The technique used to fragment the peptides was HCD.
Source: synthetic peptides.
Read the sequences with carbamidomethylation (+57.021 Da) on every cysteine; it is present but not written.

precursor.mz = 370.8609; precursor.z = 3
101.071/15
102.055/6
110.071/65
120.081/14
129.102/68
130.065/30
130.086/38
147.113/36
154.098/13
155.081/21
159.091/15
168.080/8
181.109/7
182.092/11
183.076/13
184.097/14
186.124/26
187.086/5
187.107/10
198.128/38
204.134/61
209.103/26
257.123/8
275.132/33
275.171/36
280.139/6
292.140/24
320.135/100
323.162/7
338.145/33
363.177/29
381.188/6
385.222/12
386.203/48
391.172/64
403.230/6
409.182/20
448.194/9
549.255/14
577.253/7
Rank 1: EAHAWLQAGK (near certain, 99%)
Neutral mass: 1109.561 Da
Annotated peaks:
101.071/15 immonium Q
102.055/6 a(1)
110.071/65 immonium H
120.081/14 ?
129.102/68 y(1)-H2O
130.065/30 ?
130.086/38 y(1)-NH3
147.113/36 y(1)
154.098/13 ?
155.081/21 ?
159.091/15 immonium W
168.080/8 ?
181.109/7 int(AH-CO)
182.092/11 ?
183.076/13 b(2)-H2O
184.097/14 ?
186.124/26 y(2)-H2O
187.086/5 ?
187.107/10 y(2)-NH3
198.128/38 ?
204.134/61 y(2)
209.103/26 int(AH)
257.123/8 int(QAG)
275.132/33 ?
275.171/36 y(3)
280.139/6 int(AHA)
292.140/24 ?
320.135/100 b(3)-H2O
323.162/7 ?
338.145/33 b(3)
363.177/29 ?
381.188/6 a(4)
385.222/12 y(4)-H2O
386.203/48 y(4)-NH3
391.172/64 b(4)-H2O
403.230/6 y(4)
409.182/20 b(4)
448.194/9 ?
549.255/14 ?
577.253/7 b(5)-H2O